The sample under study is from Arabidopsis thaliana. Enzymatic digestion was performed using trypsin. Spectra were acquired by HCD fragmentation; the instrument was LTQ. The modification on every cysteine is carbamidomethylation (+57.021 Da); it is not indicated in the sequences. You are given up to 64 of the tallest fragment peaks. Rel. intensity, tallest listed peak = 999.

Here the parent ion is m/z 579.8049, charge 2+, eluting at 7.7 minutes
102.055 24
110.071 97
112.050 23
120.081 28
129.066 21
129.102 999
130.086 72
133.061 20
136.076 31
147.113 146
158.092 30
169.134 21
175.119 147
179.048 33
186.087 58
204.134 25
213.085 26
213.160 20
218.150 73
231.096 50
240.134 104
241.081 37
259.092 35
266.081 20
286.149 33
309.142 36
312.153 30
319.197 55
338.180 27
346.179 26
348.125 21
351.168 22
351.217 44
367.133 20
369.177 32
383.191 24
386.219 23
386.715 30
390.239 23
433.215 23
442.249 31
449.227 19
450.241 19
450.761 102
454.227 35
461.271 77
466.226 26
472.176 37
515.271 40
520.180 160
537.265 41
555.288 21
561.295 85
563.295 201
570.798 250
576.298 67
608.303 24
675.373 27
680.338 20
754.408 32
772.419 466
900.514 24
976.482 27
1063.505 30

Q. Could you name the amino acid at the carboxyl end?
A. Lysine (K).

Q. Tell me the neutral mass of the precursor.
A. 1157.595 Da, found by subtracting 1.00728 from the m/z and multiplying the difference by 2.

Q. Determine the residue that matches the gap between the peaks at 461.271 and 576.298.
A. Peak-to-peak difference 115.027; matches aspartate (D), residue mass 115.027.

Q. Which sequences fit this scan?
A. EEKPVDAATAK
Confidence in the match: 99%
Alternative assignments: none

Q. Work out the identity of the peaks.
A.
- 102.055: a1
- 129.102: y1-H2O
- 130.086: y1-NH3
- 147.113: y1
- 218.150: y2
- 231.096: a2
- 241.081: b2-H2O
- 259.092: b2
- 312.153: int PVD
- 319.197: y3
- 369.177: b3-H2O
- 383.191: int PVDA
- 386.715: y8++
- 390.239: y4
- 442.249: y9-NH3++
- 450.761: y9++
- 454.227: int PVDAA
- 461.271: y5
- 466.226: b4-H2O
- 570.798: precursor-H2O++
- 576.298: y6
- 675.373: y7
- 754.408: y8-H2O
- 772.419: y8
- 900.514: y9